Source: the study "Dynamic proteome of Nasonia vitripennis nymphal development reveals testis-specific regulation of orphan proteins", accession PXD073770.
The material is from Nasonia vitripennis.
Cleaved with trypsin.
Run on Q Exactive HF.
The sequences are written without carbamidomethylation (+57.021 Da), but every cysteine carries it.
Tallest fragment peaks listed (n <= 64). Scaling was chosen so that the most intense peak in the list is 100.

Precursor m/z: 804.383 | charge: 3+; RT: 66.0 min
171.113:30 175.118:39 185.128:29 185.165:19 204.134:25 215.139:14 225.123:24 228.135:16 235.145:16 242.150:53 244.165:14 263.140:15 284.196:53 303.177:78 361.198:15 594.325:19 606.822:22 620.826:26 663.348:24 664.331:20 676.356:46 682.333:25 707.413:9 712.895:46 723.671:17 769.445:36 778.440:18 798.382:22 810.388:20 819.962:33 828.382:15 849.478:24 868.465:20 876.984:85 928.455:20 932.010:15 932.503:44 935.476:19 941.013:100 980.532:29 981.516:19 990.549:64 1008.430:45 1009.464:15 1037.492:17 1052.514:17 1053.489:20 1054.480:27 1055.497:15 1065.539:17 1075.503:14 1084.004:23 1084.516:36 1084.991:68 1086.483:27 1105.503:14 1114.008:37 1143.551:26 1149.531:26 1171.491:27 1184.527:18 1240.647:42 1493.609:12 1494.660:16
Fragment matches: b2 at 185.128, y2 at 204.134, b3 at 242.150, y5 at 594.325, y11^2 at 620.826, y6 at 707.413, y7 at 778.440, p-H2O^3 at 798.382, y8 at 849.478, y9 at 980.532, b11 at 1008.430, y21-NH3^2 at 1105.503, y21^2 at 1114.008, y22^2 at 1149.531, b12 at 1171.491, y11 at 1240.647
Call: LAGGSDAQTGQYPYMAAIKFDGK, carrying a sodium ion in place of a proton (+21.982 Da) at an undetermined site, 0.90
Protein match: Peptidase S1 domain-containing protein (100114610, A0A7M7IQW6)
Protein positions: 27-49
Species: Nasonia vitripennis
Precursor neutral mass: 2410.127 Da